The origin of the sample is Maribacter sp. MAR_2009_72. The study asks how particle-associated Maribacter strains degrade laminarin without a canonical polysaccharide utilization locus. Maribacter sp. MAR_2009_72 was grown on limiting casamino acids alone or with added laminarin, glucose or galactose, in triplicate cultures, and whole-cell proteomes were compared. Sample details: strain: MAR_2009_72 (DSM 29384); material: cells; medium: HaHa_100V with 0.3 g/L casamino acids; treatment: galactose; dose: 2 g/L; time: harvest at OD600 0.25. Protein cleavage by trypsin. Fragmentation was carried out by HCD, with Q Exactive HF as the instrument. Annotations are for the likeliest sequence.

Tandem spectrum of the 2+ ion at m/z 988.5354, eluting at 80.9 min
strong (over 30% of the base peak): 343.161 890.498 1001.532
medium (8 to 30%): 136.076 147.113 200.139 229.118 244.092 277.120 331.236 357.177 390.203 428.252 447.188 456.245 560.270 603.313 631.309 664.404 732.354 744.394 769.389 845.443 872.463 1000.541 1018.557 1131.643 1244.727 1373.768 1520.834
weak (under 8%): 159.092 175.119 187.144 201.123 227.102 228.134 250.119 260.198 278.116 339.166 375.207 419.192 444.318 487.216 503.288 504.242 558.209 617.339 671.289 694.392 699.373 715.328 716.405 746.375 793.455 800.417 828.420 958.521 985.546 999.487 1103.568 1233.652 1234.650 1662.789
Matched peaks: 147.113: y1; 260.198: y2; 331.236: y3; 444.318: y4; 664.404: y6; 890.498: y8; 1018.557: y9; 1131.643: y10; 1244.727: y11; 1373.768: y12; 1520.834: y13; 229.118: b2; 343.161: b3; 456.245: b4; 603.313: b5; 732.354: b6; 845.443: b7; 958.521: b8; 1000.541: y9-H2O; 1001.532: y9-NH3; 715.328: b6-NH3; 828.420: b7-NH3; 201.123: a2; 428.252: a4; 200.139: int(NI-CO); 227.102: int(PE); 228.134: int(NI); 244.092: int(EN); 277.120: int(FE); 339.166: int(ENI-H2O); 357.177: int(ENI); 390.203: int(IFE); 447.188: int(PEGY); 503.288: int(IFEL); 504.242: int(ENIF); 560.270: int(PEGYI); 631.309: int(PEGYIA); 136.076: imm. Y
Best match: VENIFELLQPEGYIAIK
Conf.: probable, 90%
Theoretical neutral mass: 1975.0666 Da
Explained intensity: 78%
Order taken from the database: V1-E2, P10-E11, G12-Y13